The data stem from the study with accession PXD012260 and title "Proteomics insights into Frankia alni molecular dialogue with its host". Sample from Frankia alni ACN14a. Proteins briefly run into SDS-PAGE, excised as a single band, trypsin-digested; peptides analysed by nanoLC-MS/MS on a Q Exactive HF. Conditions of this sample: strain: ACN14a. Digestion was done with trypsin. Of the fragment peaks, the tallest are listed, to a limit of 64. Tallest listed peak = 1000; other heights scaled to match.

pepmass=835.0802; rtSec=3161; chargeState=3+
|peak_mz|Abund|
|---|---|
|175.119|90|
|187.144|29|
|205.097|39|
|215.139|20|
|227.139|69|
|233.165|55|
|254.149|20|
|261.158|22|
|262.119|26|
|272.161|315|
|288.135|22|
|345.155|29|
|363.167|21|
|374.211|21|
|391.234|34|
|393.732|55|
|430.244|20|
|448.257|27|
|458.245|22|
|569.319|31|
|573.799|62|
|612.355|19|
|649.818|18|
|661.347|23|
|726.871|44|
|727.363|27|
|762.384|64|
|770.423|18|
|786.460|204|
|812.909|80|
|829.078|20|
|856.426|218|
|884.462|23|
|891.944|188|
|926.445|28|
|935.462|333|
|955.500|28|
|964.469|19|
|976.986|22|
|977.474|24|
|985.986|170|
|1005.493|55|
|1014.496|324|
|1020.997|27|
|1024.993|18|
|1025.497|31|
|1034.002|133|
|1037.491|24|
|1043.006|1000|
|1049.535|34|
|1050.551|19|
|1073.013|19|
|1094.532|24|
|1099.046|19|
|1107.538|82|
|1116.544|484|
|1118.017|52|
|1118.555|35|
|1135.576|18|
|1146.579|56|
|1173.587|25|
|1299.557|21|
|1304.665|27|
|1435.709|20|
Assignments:
mz,ion
175.119,y1
786.460,y7
393.732,y7^2+
1135.576,y10
661.347,y12^2+
726.871,y13^2+
762.384,y14^2+
812.909,y15^2+
856.426,y16^2+
891.944,y17^2+
935.462,y18^2+
985.986,y19^2+
1014.496,y20^2+
1043.006,y21^2+
1116.544,y22^2+
272.161,b3
569.319,y5-NH3
884.462,y8-NH3
955.500,y9-NH3
1118.555,y10-NH3
1304.665,y12-NH3
1435.709,y13-NH3
976.986,y19-H2O^2+
977.474,y19-NH3^2+
1005.493,y20-H2O^2+
1034.002,y21-H2O^2+
1107.538,y22-H2O^2+
254.149,b3-H2O
829.078,prec-H2O^3+
205.097,int(FG)
233.165,int(LF-CO)
261.158,int(LF)
262.119,int(FGG)
363.167,int(FGGT)
Call: TGLFGGTSASTAMSVYADTVGPTRR [99%]
Mods: none
Theoretical neutral mass: 2502.2173 Da
Precursor error: +0.6 ppm
Bond coverage: 14 of 24
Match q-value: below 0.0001
From protein: Short-chain oxidoreductase (FRAAL4427, Q0RHF9)
Location: 177-201
Protein's organism: Frankia alni
Residues the ladder does not order: T1-L3, S14-V15, Y16-D18, T19-R24